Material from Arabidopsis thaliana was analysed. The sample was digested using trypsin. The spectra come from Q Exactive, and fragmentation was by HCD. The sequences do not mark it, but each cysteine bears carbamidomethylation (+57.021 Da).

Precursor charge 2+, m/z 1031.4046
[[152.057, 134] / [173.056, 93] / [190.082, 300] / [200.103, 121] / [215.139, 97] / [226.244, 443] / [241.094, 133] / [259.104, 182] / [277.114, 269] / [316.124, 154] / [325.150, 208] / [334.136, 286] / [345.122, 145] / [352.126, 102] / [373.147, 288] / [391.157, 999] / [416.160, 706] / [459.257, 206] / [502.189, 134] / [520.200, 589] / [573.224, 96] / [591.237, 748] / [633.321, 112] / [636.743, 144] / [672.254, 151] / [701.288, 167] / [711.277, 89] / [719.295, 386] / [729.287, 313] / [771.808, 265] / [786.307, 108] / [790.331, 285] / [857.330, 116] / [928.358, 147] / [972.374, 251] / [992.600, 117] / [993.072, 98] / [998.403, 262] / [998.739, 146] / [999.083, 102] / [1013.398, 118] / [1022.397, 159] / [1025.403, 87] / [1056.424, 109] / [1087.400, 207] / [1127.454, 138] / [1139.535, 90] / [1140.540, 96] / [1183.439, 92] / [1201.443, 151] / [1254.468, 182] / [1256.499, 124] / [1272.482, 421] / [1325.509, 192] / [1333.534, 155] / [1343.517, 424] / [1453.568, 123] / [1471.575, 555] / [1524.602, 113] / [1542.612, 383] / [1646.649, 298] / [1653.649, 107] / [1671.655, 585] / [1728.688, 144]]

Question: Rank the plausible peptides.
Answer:
1) SPCAPSEGGEDGGAAQAEGGSGN | near certain

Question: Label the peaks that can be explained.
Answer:
190.082	y2
277.114	y3
334.136	y4
391.157	y5
520.200	y6
591.237	y7
719.295	y8
790.331	y9
1333.534	y16
1646.649	y19
345.122	b3
416.160	b4
729.287	b7
786.307	b8
972.374	b10
1087.400	b11
1201.443	b13
1272.482	b14
1343.517	b15
1471.575	b16
1542.612	b17
1671.655	b18
1728.688	b19
173.056	y2-NH3
259.104	y3-H2O
316.124	y4-H2O
373.147	y5-H2O
502.189	y6-H2O
573.224	y7-H2O
701.288	y8-H2O
711.277	b7-H2O
1183.439	b13-H2O
1254.468	b14-H2O
1325.509	b15-H2O
1453.568	b16-H2O
1524.602	b17-H2O
1653.649	b18-H2O
1022.397	parent-H2O++
200.103	internal AQ